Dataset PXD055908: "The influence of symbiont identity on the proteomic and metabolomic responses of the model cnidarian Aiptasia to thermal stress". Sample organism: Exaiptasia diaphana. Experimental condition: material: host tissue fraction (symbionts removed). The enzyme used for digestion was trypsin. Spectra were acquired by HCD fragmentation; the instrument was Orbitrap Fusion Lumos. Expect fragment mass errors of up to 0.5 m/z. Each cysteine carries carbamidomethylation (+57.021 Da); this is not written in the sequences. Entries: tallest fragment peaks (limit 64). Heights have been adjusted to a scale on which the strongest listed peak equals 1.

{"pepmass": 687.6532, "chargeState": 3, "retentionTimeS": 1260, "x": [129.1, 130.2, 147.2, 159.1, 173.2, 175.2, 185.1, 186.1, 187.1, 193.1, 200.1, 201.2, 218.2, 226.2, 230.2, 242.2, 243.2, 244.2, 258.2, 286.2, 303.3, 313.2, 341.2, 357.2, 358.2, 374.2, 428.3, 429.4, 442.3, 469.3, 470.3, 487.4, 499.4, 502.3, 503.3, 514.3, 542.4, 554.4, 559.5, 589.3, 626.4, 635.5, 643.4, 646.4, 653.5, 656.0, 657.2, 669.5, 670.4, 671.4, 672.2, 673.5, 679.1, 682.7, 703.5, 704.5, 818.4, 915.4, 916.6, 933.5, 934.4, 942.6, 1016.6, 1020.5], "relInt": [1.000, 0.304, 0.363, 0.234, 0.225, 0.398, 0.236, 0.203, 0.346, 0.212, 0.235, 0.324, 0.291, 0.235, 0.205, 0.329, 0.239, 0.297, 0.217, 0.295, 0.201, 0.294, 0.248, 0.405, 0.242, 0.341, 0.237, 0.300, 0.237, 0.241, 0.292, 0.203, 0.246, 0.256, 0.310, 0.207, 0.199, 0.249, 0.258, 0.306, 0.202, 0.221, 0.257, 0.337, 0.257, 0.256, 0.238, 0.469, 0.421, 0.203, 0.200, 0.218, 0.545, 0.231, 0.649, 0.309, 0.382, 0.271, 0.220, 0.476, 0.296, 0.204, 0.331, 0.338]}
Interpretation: LKVNVADSDGEDDGGSQAQR
ID confidence: very strong
PTMs: none
Chemical formula: C81H133N27O36
Share of listed intensity explained: 28%
Backbone bonds with an ion: 13 of 19
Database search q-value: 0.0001
Precursor neutral mass: 2059.938 Da
Labelled peaks:
y1 175.2
b2 242.2
y2-NH3 286.2
y2 303.3
b3 341.2
y3 374.2
y4 502.3
b5 554.4
y5 589.3
y6 646.4
y7 703.5
y7 isotope 704.5
y8 818.4
y9 933.5
y9 isotope 934.4
b9 942.6